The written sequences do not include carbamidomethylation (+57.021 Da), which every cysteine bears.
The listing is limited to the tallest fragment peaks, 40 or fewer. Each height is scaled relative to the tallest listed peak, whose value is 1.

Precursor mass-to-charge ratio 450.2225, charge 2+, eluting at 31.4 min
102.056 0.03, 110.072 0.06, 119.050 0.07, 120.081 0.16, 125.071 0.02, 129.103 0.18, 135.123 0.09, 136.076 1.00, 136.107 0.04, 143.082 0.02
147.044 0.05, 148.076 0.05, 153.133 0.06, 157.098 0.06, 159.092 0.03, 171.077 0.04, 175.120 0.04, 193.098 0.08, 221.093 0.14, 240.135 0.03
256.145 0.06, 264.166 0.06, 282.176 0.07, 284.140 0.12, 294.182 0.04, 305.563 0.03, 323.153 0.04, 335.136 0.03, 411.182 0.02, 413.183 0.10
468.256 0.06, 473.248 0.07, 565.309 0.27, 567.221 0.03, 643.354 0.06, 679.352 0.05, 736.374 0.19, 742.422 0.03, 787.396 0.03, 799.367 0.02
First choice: YGNPWEK[+6.0201] (prob. 99%)
Modifications: a heavy SILAC label on K7
Chemical formula: C36[13C]6H56N10O12
Calculated monoisotopic mass: 898.4280 Da
Share of listed intensity explained: 68%
Backbone bonds with an ion: 6 of 6
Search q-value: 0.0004
Precursor neutral mass: 898.430 Da
Order not shown by the fragments: none
Ions assigned:
136.076  imm. Y
565.309  y4
736.374  y6
221.093  b2
284.140  int. PW
413.183  int. PWE
135.123  y1-18
193.098  a2
282.176  y2
256.145  int. PW-28
153.133  y1
468.256  y3
264.166  y2-18
679.352  y5
136.107  y1-17
159.092  imm. W
335.136  b3
102.056  imm. E

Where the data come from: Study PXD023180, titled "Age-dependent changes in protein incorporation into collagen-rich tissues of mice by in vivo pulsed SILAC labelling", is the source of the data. Sample from Mus musculus. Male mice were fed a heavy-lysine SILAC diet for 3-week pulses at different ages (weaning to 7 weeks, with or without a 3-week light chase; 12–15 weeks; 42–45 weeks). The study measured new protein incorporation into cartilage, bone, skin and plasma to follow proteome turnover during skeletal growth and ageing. Recorded for this sample: treatment: pulsed SILAC heavy lysine diet. Enzyme: trypsin. Spectra were acquired by HCD fragmentation.